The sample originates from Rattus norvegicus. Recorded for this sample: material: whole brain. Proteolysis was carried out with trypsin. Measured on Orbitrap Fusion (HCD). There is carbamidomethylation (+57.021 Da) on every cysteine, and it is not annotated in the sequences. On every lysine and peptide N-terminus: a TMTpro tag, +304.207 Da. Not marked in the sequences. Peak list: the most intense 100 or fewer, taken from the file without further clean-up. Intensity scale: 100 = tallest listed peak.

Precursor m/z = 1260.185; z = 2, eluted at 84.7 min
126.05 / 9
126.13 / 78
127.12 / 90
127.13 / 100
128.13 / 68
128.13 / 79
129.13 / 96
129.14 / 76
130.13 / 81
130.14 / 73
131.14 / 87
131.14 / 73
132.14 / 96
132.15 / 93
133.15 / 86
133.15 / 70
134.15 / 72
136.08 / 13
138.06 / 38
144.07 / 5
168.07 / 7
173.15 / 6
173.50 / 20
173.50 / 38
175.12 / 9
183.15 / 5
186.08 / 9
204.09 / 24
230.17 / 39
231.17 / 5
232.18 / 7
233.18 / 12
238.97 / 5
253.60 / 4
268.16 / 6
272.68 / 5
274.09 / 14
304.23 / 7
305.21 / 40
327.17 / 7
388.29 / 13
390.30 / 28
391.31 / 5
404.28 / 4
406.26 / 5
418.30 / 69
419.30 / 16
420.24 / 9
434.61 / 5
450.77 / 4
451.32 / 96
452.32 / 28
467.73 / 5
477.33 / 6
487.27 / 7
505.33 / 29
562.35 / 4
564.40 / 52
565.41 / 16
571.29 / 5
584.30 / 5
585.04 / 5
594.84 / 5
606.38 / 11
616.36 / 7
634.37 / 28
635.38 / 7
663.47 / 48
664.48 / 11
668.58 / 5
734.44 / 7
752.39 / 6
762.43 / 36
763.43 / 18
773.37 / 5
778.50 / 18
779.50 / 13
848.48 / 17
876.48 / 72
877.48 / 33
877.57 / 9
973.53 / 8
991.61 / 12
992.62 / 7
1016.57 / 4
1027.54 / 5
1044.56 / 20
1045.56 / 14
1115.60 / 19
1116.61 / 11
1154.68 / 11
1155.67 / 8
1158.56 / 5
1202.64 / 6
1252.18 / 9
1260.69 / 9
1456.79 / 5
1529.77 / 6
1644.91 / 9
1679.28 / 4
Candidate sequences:
  LSEQNPAASYYNVDVLK	near certain, 99%
PTMs: only the fixed ones; Elemental formula: C101[13C]14H181N23[15N]4O35; Theoretical neutral mass: 2518.3564 Da; Intensity explained: 84%; Bonds covered: 16 of 16; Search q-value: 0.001; Stretches of unproven order: none
Peak identities: 126.13 [tag reporter] | 127.12 [tag reporter] | 127.13 [tag reporter] | 128.13 [tag reporter] | 128.13 [tag reporter] | 129.13 [tag reporter] | 129.14 [tag reporter] | 130.13 [tag reporter] | 130.14 [tag reporter] | 131.14 [tag reporter] | 131.14 [tag reporter] | 132.14 [tag reporter] | 132.15 [tag reporter] | 133.15 [tag reporter] | 133.15 [tag reporter] | 134.15 [tag reporter] | 136.08 [immonium Y] | 305.21 [tag ion] | 327.17 [int PAAS] | 390.30 [a1] | 391.31 [a1 iso1] | 418.30 [b1] | 419.30 [b1 iso1] | 451.32 [y1] | 452.32 [y1 iso1] | 477.33 [a2] | 505.33 [b2] | 564.40 [y2] | 565.41 [y2 iso1] | 606.38 [a3] | 616.36 [b3-H2O] | 634.37 [b3] | 635.38 [b3 iso1] | 663.47 [y3] | 664.48 [y3 iso1] | 734.44 [a4] | 762.43 [b4] | 763.43 [b4 iso1] | 778.50 [y4] | 779.50 [y4 iso1] | 848.48 [a5] | 876.48 [b5] | 877.48 [b5 iso1] | 877.57 [y5] | 973.53 [b6] | 991.61 [y6] | 992.62 [y6 iso1] | 1016.57 [a7] | 1027.54 [b7-NH3] | 1044.56 [b7] | 1045.56 [b7 iso1] | 1115.60 [b8] | 1116.61 [b8 iso1] | 1154.68 [y7] | 1155.67 [y7 iso1] | 1202.64 [b9]